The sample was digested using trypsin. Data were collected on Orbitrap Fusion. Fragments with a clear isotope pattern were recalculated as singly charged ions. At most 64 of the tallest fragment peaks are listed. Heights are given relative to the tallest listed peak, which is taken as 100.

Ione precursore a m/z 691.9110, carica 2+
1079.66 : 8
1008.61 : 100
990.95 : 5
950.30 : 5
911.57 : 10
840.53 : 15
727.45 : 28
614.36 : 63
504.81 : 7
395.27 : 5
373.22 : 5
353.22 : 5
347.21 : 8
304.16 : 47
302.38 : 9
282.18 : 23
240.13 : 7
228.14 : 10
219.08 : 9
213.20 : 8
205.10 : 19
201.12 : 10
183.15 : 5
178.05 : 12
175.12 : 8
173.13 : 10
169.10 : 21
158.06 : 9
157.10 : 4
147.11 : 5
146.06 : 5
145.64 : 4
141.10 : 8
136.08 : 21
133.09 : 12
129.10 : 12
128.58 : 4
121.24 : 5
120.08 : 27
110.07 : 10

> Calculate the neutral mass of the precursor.
Taking the proton mass 1.00728 off the m/z and then multiplying by 2 gives 1381.807 Da.

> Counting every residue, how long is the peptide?
Residue count: 14.

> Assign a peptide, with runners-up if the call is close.
1. FGVAPAIIPSVGVR (99%)

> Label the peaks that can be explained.
120.08 F immonium
129.10 int GV-CO
141.10 int AP-CO
157.10 int GV
169.10 int AP
175.12 y1
205.10 b2
228.14 int GVA
240.13 int APA
282.18 int PAI
304.16 b3
353.22 int APAI
395.27 int PAII
614.36 y6
727.45 y7
840.53 y8
911.57 y9
1008.61 y10
1079.66 y11

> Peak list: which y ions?
y1, y6, y7, y8, y9, y10 and y11.

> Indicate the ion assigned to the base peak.
At m/z 1008.61 the ion is y10, which denotes the last 10 residues (PAIIPSVGVR), charge 1+.